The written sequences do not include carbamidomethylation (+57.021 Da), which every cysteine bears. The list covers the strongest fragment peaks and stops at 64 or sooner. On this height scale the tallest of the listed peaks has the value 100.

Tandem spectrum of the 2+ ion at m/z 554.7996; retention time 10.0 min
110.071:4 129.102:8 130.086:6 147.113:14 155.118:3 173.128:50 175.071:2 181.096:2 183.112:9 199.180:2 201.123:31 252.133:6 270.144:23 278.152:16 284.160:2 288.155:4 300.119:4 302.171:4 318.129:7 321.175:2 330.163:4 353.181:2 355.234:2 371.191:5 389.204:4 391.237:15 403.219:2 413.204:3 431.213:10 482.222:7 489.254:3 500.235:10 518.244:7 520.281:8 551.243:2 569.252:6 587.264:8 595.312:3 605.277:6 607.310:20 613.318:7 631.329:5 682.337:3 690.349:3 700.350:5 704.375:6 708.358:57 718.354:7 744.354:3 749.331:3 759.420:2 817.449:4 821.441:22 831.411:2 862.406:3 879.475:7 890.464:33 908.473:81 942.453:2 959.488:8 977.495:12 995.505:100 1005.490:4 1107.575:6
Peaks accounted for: y9 = 995.505 | y8 = 908.473 | y6 = 708.358 | a2 = 173.128 | y8-H2O = 890.464 | b2 = 201.123 | b3-H2O = 270.144 | y7 = 821.441 | y5 = 607.310 | y2 = 278.152 | y3 = 391.237 | y1 = 147.113 | y9-H2O = 977.495 | int. LTSE = 431.213 | b2-H2O = 183.112 | y1-H2O = 129.102 | y4 = 520.281 | b7 = 718.354 | int. TSE = 318.129 | y1-NH3 = 130.086 | b7-H2O = 700.350 | int. SSLT = 389.204 | int. SEI = 330.163 | int. TSE-H2O = 300.119 | int. SLT = 302.171 | b3 = 288.155 | y9-H2O++ = 489.254 | y6-H2O = 690.349 | int. SLT-H2O = 284.160 | int. SS = 175.071
Candidates:
- ISSLTSEIMK (99%)
PTMs: none
Explained intensity: 80%
Backbone bonds with an ion: 9 of 9
Order not fixed by the main ion series: none

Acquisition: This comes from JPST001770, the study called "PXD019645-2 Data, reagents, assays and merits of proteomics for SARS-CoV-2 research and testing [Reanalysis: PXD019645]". Cleavage enzyme: trypsin. Run on Orbitrap Fusion Lumos.